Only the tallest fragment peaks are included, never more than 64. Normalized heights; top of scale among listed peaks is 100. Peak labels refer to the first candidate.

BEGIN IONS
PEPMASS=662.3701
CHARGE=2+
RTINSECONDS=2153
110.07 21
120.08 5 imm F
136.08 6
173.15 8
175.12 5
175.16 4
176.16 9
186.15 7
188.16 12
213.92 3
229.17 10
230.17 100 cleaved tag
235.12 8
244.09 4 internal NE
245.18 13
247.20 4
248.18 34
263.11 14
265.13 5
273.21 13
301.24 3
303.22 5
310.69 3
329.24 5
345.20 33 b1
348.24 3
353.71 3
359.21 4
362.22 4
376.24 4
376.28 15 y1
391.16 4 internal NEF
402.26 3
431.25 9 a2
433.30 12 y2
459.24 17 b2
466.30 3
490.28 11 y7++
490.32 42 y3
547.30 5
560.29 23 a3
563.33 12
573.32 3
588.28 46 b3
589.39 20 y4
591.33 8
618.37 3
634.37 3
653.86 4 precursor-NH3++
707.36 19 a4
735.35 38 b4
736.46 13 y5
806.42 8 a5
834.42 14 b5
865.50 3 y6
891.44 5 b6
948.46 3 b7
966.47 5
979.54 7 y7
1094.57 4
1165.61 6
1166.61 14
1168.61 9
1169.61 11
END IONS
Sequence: [TMT6plex]-DNEFVGGK[TMT6plex], 0.99
Modified residues: a TMT 6/10/11-plex tag on the N-terminus and a TMT 6/10/11-plex tag on K8; Formula: C53[13C]8H96N12[15N]2O18; Theoretical neutral mass: 1322.7236 Da; Precursor mass error: +1.5 ppm; Share of listed intensity explained: 60%; Backbone bonds with an ion: 7 of 7; Protein's organism: Plasmodium falciparum

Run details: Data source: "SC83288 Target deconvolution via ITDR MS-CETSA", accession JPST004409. Taxonomy: Plasmodium falciparum. Recorded for this sample: run type: fraction series; material: live cells; treatment: SC83288 dose series and vehicle (DMSO); thermal challenge temperature: 37 °C; TMT channels: 10-point SC83288 concentration range and DMSO; fraction: 8. The protein sample was treated with trypsin for digestion. MS instrument: Q Exactive | fragmentation: HCD.